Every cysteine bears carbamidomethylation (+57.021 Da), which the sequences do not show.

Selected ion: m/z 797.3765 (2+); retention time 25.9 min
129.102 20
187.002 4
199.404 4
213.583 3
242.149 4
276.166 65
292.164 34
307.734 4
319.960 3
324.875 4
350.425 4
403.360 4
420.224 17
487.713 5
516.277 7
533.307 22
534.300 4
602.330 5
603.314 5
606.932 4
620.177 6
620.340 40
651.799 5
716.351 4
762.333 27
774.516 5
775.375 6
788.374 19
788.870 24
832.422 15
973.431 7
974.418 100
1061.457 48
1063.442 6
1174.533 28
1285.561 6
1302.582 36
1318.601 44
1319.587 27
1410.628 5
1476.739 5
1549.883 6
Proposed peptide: YKQLSPN[Deamidated]GGQEDTR
Probability: 0.90
Mods: deamidation on N7 | Formula: C66H104N20O26 | Theoretical neutral mass: 1592.7431 Da | Error: -2.9 ppm | Intensity explained: 81% | Backbone bonds with an ion: 6 of 13 | From protein: C-Jun-amino-terminal kinase-interacting protein 3 (MAPK8IP3, Q9UPT6) | Position in protein: 672-685 | Neutral mass: 1592.738 Da | Order not shown by the fragments: Y1-K2, P6-N7, G8-D12, T13-R14
Explained peaks: 276.166 y2, 762.333 y7, 974.418 y9, 487.713 y9^2, 1061.457 y10, 1174.533 y11, 1302.582 y12, 651.799 y12^2, 292.164 b2, 420.224 b3, 533.307 b4, 620.340 b5, 832.422 b7, 1318.601 b12, 1285.561 y12-NH3, 516.277 b4-NH3, 602.330 b5-H2O, 603.314 b5-NH3, 788.374 precursor-H2O^2, 788.870 precursor-NH3^2, 242.149 int. QL

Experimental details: The sample originates from Homo sapiens. Cleaved with trypsin. Fragmentation mode: HCD.